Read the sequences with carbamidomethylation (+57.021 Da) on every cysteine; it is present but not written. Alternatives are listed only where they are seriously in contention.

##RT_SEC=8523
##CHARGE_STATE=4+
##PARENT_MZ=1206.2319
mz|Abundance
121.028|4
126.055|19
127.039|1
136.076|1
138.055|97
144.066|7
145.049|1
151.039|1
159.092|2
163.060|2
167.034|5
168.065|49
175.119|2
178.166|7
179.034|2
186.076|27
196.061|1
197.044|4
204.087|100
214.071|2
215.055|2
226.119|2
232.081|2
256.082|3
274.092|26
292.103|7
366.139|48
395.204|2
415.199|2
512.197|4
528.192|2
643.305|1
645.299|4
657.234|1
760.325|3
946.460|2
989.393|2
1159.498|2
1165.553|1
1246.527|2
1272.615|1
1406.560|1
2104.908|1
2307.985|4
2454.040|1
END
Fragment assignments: 175.119 -> y1 +R; 395.204 -> y3 +GY; 645.299 -> y5 +SY; 760.325 -> y6 +D; 989.393 -> y8 +ND; 1159.498 -> y10 +GL; 1246.527 -> y11 +S; 1406.560 -> y12 +C; 415.199 -> b3 +LDW; 138.055 -> HexNAc fragment; 144.066 -> HexNAc fragment; 168.065 -> HexNAc-2H2O; 186.076 -> HexNAc-H2O; 204.087 -> HexNAc; 274.092 -> NeuAc-H2O; 292.103 -> NeuAc; 366.139 -> HexHexNAc; 512.197 -> HexHexNAcFuc; 528.192 -> Hex2HexNAc; 657.234 -> HexHexNAcNeuAc; 2104.908 -> Y0; 2307.985 -> Y1; 2454.040 -> Y1+Fuc; 136.076 -> imm. Y; 159.092 -> imm. W
Candidate sequences: {"LDWLGNCSGLNDDSYGYR carrying about 2717 Da of N-glycan of unsettled composition": "strong"}

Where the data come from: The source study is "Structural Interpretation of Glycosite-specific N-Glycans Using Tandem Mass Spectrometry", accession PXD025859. The sample: organism: Mus musculus; material: brain; treatment: untreated; extract: C18 desalting, MAX then HILIC glycopeptide enrichment. The protease used was trypsin. Acquisition details: instrument Orbitrap Fusion Lumos, fragmentation HCD.